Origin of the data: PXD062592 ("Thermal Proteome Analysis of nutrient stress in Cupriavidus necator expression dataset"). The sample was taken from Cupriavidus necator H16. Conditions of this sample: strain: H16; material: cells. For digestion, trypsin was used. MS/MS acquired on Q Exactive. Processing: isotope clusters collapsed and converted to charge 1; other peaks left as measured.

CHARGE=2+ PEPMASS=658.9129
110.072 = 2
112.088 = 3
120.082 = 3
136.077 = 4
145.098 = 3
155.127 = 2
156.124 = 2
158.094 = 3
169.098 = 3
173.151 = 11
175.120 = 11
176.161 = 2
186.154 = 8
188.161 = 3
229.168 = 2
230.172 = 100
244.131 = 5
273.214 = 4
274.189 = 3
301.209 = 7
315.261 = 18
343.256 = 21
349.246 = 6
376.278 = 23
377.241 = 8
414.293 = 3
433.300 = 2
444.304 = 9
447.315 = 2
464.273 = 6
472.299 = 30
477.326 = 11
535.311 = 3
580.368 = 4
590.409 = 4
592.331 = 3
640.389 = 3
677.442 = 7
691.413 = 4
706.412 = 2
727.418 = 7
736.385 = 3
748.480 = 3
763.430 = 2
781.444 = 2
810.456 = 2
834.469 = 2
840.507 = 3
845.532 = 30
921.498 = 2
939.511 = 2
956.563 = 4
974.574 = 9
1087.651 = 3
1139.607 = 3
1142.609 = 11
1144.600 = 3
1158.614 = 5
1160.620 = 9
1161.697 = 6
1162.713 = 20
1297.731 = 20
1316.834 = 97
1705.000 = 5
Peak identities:
y1 +K(+229.16) 376.278
y2 +T 477.326
y3 +L 590.409
y4 +S 677.442
y5 +A 748.480
y6 +P 845.532
y7 +E 974.574
b1 +(+229.16)-I 343.256
b2 +E 472.299
b4 +PA 640.389
b5 +S 727.418
b6 +L 840.507
y7-H2O 956.563
a1 315.261
a2 444.304
cleaved tag 230.172
Candidate peptides:
1. (+229.16)-IEPASLTK(+229.16) (prob. 99%)
Modifications: a TMT 6/10/11-plex tag on the N-terminus and a TMT 6/10/11-plex tag on K8; Formula: C54[13C]8H107N11[15N]2O17; Precursor error: -0.3 ppm; Explained intensity: 47%; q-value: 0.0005; From protein: serine-type D-Ala-D-Ala carboxypeptidase (dac, Q0KEW8); Position in protein: 66-73; Species: Cupriavidus necator; Measured neutral mass: 1315.811 Da